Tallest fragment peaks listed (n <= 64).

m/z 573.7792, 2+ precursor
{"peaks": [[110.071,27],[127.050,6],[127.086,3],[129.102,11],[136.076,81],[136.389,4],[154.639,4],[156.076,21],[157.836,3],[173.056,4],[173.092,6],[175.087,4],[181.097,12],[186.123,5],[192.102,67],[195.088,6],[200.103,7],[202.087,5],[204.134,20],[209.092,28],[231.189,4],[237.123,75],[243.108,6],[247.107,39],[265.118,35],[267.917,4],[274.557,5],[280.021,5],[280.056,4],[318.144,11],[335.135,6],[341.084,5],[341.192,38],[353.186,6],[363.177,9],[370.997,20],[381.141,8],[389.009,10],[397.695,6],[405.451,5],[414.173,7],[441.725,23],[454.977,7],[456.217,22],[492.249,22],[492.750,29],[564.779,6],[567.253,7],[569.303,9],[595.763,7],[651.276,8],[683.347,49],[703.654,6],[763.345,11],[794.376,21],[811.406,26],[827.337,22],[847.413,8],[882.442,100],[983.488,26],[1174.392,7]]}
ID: YTAQNLDHGK 0.99
Theoretical neutral mass: 1145.5465 Da; Precursor error: -2.3 ppm; Matched intensity: 65%; Protein match: Small ribosomal subunit protein mS34 (MRPS34, P82930); Organism: Homo sapiens
Peak annotations: 882.44: y8, 136.08: Y immonium, 237.12: a2, 683.35: y6, 247.11: b2-18, 341.19: y3, 265.12: b2, 110.07: H immonium, 811.41: y7, 983.49: y9, 441.73: y8^2+, 492.25: y9^2+, 456.22: y4, 794.38: y7-17, 204.13: y2, 318.14: b3-18, 129.10: y1-18, 569.30: y5, 200.10: internal AQ, 195.09: internal HG, 243.11: internal QN, 564.78: p-18^2+, 173.09: internal TA, 397.70: y7-17^2+, 186.12: y2-18

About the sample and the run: Biological source: Homo sapiens. The fragmentation method was HCD.